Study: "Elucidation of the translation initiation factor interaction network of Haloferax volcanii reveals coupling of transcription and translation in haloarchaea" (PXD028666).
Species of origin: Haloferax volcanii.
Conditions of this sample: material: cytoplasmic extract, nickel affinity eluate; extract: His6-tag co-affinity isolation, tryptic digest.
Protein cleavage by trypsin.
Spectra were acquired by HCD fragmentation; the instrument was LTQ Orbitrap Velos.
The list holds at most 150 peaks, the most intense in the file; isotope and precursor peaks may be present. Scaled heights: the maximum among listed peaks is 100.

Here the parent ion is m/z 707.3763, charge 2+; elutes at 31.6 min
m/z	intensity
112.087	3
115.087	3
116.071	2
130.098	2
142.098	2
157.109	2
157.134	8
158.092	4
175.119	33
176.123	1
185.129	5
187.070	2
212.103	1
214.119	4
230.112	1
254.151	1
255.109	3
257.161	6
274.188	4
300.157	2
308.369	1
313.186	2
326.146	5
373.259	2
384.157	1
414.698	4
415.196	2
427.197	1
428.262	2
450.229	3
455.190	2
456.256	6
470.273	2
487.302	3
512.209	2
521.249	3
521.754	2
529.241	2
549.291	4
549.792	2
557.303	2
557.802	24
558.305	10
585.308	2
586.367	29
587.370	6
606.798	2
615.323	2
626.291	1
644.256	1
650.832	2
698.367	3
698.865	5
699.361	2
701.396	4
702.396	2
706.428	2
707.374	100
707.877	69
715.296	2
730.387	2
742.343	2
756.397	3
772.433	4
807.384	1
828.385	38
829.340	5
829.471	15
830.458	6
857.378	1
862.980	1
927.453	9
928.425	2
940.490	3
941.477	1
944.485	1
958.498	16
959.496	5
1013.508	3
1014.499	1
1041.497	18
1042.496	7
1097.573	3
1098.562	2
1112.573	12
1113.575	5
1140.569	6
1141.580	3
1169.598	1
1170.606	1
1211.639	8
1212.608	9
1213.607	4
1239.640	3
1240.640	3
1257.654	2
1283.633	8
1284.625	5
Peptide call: IADREGADVNVVR [secure, 99%]
Mods: none
Formula: C58H100N20O21
Bond coverage: 12 of 12
Protein match: HD domain-containing protein (FQA18_16335, A0A558G785)
Organism: Haloferax volcanii
Fragment matches: y1 = 175.119 | y2 = 274.188 | y3 = 373.259 | y4 = 487.302 | y5 = 586.367 | y6 = 701.396 | y7 = 772.433 | y9 = 958.498 | y10 2+ = 557.802 | y11 2+ = 615.323 | y12 2+ = 650.832 | b2 = 185.129 | b3 = 300.157 | b4 = 456.256 | b5 = 585.308 | b8 = 828.385 | b8 2+ = 414.698 | b9 = 927.453 | b10 = 1041.497 | b10 2+ = 521.249 | b11 = 1140.569 | b12 = 1239.640 | y1-H2O = 157.109 | y1-NH3 = 158.092 | y2-NH3 = 257.161 | y4-NH3 = 470.273 | y9-H2O = 940.490 | y9-NH3 = 941.477 | y10-NH3 = 1097.573 | y10-NH3 2+ = 549.291 | y11-NH3 = 1212.608 | y11-NH3 2+ = 606.798 | y12-NH3 = 1283.633 | a2 = 157.134 | a4 = 428.262 | a5 = 557.303 | a10 = 1013.508 | a11 = 1112.573 | a12 = 1211.639 | p-H2O 2+ = 698.367 | p-NH3 2+ = 698.865 | p 2+ = 707.374 | internal AD = 187.070 | internal VN = 214.119 | internal VNV = 313.186 | imm. R-NH3 = 112.087 | y1 13C = 176.123 | b8 2+ 13C = 415.196 | b10 2+ 13C = 521.754 | y10-NH3 2+ 13C = 549.792 | y10 2+ 13C = 558.305 | y5 13C = 587.370 | p-NH3 2+ 13C = 699.361 | y6 13C = 702.396 | p 2+ 13C = 707.877 | y9 13C = 959.496 | b10 13C = 1042.496 | a11 13C = 1113.575 | b11 13C = 1141.580 | y11-NH3 13C = 1213.607 | b12 13C = 1240.640 | y12-NH3 13C = 1284.625